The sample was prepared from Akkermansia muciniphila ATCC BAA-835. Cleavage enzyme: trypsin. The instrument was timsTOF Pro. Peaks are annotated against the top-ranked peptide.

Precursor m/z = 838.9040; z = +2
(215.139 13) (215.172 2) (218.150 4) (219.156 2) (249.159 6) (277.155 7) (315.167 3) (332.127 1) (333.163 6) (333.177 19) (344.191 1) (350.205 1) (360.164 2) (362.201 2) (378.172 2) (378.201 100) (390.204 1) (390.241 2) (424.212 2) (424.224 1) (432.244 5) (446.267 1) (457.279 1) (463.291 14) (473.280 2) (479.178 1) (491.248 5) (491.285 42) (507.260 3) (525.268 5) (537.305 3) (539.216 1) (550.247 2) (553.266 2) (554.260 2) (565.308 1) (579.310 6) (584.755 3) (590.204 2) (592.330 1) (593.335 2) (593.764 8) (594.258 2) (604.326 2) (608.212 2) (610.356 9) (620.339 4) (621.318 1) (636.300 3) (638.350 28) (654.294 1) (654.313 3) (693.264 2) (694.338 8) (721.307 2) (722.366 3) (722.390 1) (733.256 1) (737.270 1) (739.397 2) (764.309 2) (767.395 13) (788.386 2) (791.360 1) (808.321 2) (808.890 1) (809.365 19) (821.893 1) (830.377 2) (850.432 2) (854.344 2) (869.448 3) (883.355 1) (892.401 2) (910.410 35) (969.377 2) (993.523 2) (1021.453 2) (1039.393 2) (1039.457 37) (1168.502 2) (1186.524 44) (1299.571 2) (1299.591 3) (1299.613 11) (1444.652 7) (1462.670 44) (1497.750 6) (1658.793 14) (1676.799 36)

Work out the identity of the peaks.
b2 at 215.139; y2 at 218.150; int LY-CO at 249.159; int LY at 277.155; y3-H2O at 315.167; y3 at 333.177; a3 at 350.205; b3 at 378.201; int IFE at 390.204; int YIF at 424.224; y4 at 432.244; a4 at 463.291; b4-H2O at 473.280; int TDDF at 479.178; int IFET at 491.248; b4 at 491.285; int LYIF at 537.305; int YIFE at 553.266; y5 at 579.310; y10-H2O(2+) at 584.755; y10(2+) at 593.764; a5 at 610.356; b5-H2O at 620.339; b5 at 638.350; y6 at 694.338; a6 at 739.397; b6 at 767.395; y13(2+) at 788.386; y7-H2O at 791.360; y7 at 809.365; b7-H2O at 850.432; y8-H2O at 892.401; y8 at 910.410; y9-H2O at 1021.453; y9 at 1039.457; y10-H2O at 1168.502; y10 at 1186.524; y11 at 1299.613; y12-H2O at 1444.652; y12 at 1462.670; precursor at 1676.799

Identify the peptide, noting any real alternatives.
TLYIFETDDFVDAK
Confidence: 0.99

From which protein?
Tetratricopeptide repeat protein (Amuc_0543, B2UP11), residues 71 to 84.

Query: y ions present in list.
y2, y3, y4, y5, y6, y7, y8, y9, y10, y11, y12 and y13.